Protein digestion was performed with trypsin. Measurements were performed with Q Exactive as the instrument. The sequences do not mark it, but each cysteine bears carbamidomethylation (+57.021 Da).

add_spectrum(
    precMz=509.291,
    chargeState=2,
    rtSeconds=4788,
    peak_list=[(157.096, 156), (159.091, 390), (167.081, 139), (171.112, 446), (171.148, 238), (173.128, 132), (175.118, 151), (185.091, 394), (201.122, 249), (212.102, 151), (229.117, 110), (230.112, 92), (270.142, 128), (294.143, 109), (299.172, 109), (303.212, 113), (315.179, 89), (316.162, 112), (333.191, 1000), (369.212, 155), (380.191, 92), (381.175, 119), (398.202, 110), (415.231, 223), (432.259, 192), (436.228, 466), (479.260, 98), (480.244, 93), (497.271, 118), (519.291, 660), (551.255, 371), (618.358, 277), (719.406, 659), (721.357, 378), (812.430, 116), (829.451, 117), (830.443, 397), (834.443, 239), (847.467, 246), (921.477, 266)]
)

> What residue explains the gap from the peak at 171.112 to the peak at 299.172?
gap=128.060; residue=glutamine (Q); residue mass=128.059

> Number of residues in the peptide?
9 amino acid residues.

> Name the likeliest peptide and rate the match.
GLQTVSVWK, 99%

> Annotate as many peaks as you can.
imm W = 159.091; b2 = 171.112; TV-CO internal = 173.128; TV internal = 201.122; QT-H2O internal = 212.102; QT internal = 230.112; b3 = 299.172; y2-H2O = 315.179; y2-NH3 = 316.162; y2 = 333.191; y3-NH3 = 415.231; y3 = 432.259; y4 = 519.291; y5 = 618.358; y6 = 719.406; y7-H2O = 829.451; y7-NH3 = 830.443; y7 = 847.467

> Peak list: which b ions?
b2 and b3.